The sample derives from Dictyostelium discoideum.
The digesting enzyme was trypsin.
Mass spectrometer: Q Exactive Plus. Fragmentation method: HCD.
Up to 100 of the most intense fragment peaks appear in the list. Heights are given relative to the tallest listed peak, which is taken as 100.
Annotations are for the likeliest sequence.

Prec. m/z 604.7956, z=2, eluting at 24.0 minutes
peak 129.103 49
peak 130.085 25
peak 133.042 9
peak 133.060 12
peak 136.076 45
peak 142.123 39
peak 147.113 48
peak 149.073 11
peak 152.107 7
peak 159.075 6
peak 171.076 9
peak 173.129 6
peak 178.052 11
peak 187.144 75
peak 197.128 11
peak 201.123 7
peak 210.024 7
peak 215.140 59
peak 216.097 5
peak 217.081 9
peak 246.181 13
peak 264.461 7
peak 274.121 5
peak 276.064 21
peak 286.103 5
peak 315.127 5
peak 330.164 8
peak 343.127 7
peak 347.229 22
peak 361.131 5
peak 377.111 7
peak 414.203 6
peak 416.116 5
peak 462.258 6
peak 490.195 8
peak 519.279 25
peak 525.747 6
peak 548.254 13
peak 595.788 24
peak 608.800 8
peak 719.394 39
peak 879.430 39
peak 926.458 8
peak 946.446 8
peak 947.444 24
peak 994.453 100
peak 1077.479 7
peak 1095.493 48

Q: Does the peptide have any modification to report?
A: Yes, namely carbamidomethylation on C4.

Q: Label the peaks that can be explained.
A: 129.103 [y1-H2O], 130.085 [y1-NH3], 133.042 [Imm-C(cam)], 147.113 [y1], 173.129 [LS-CO internal], 187.144 [a2], 197.128 [b2-H2O], 201.123 [LS internal], 215.140 [b2], 217.081 [TD internal], 246.181 [y2], 274.121 [C[Carbamidomethyl]L internal], 276.064 [DC[Carbamidomethyl] internal], 330.164 [b3], 347.229 [y3], 377.111 [TDC[Carbamidomethyl] internal], 462.258 [y4], 490.195 [b4], 519.279 [y5], 548.254 [y10 2+], 595.788 [parent-H2O 2+], 719.394 [y7], 879.430 [y8], 994.453 [y9], 1095.493 [y10]

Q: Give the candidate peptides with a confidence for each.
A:
- ITDC[Carbamidomethyl]LSGDTVK [0.99]